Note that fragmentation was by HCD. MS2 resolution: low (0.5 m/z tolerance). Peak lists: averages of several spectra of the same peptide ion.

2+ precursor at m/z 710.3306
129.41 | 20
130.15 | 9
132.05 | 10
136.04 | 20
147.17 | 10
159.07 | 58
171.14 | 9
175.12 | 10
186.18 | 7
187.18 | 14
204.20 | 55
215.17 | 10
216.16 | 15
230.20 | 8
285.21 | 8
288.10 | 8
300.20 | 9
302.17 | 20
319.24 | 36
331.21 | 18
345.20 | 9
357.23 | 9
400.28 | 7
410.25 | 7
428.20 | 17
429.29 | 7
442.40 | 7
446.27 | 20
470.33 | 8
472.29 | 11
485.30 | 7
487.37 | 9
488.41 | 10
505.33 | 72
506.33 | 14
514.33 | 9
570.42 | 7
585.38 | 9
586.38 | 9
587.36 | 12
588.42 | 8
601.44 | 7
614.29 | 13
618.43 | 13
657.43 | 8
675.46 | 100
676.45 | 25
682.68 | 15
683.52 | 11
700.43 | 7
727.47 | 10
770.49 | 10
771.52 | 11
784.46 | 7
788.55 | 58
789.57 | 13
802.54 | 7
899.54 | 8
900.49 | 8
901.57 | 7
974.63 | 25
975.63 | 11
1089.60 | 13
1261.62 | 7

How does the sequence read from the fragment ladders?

With a charge of 2+, the precursor at m/z 710.3306 amounts to 1418.647 Da as a neutral molecule.

y ladder, read from the C-terminal end, beginning with water plus a proton (19.018):
y1 147.17: +128.15 = K/Q
y2 204.20: +57.03 = G
y3 319.24: +115.04 = D
y4 505.33: +186.09 = W
y5 618.43: +113.10 = L/I
y6 675.46: +57.03 = G
y7 788.55: +113.09 = L/I
y8 974.63: +186.08 = W
y9 1089.60: +114.97 = D
y11 1261.62: +172.02 = a gap that could be A + T, or D + G
From the final y ion to the whole peptide (MH+): 158.03 = a gap that could be A + S, or G + T

The b series goes from the N-terminus, and its starting value is a proton (1.007):
b? 216.16: +215.15 = a gap that could be K/Q + S, or N + T
b? 331.21: +115.05 = D
b? 446.27: +115.06 = D
b? 802.54: +356.27 = residues not identified by this step

From b 216.16, y 1261.62 and the neutral mass: 57.12 = G

Together the steps give [158.03 Da]GDDWLGLWDG(K/Q), with each open stretch written as its mass. Mass does not tell L from I, so L stands for either.

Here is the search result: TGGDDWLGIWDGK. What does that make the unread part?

158.03 = TG (calculated 158.069)
Total: 1418.647 Da calculated, 1418.647 Da from the precursor.

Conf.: 99%
Fragment ions:
mz,ion
130.15,y1-NH3
147.17,y1
186.18,y2-H2O
187.18,y2-NH3
204.20,y2
216.16,b3
302.17,y3-NH3
319.24,y3
331.21,b4
428.20,b5-H2O
429.29,b5-H2O+i
446.27,b5
505.33,y4
506.33,y4+i
601.44,y5-NH3
614.29,b6-H2O
618.43,y5
657.43,y6-H2O
675.46,y6
676.45,y6+i
727.47,b7-H2O
770.49,y7-H2O
771.52,y7-NH3
784.46,b8-H2O
788.55,y7
789.57,y7+i
802.54,b8
974.63,y8
975.63,y8+i
1089.60,y9
1261.62,y11